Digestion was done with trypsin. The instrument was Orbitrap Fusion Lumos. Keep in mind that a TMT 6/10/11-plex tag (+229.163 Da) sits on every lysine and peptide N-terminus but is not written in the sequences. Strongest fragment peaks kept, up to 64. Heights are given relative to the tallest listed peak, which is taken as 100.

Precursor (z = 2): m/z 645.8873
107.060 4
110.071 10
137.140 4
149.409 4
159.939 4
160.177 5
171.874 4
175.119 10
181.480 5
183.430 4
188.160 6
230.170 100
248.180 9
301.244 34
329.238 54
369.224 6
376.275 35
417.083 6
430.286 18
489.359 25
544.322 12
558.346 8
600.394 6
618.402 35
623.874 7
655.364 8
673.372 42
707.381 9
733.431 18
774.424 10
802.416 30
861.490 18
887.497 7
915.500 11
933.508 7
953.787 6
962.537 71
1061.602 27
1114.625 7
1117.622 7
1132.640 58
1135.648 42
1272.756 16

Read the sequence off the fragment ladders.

The neutral mass is 1289.760 Da for the 2+ precursor at m/z 645.8873.

For the y series, read from the C-terminus and start from water plus a proton (19.018):
y1 376.275: +357.257 = K(+229.16)
y2 489.359: +113.084 = L/I
y3 618.402: +129.043 = E
y4 733.431: +115.029 = D
y5 861.490: +128.059 = Q
y6 962.537: +101.047 = T
Spacing between the final y ion and MH+: 328.23 = V with the terminal +229.16

The b-ion series, read from the N-terminus, with a start of 1.007 (one proton):
b1 329.238: +328.231 = V with the terminal +229.16
b2 430.286: +101.048 = T
b3 558.346: +128.060 = Q
b4 673.372: +115.026 = D
b5 802.416: +129.044 = E
b6 915.500: +113.084 = L/I
Delta mass, final b ion to full peptide (MH+ minus water): 357.26 = K(+229.16)

For the matched peptide, VTQDELK, the calculated mass is 1289.760 Da. Telling L from I takes more than these masses.

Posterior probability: 99%
Peak identities:
y1: 376.275
y2: 489.359
y3: 618.402
y4: 733.431
y5: 861.490
y6: 962.537
b1: 329.238
b2: 430.286
b3: 558.346
b4: 673.372
b5: 802.416
b6: 915.500
y3-H2O: 600.394
b4-H2O: 655.364
a1: 301.244
a5: 774.424
intact tag: 230.170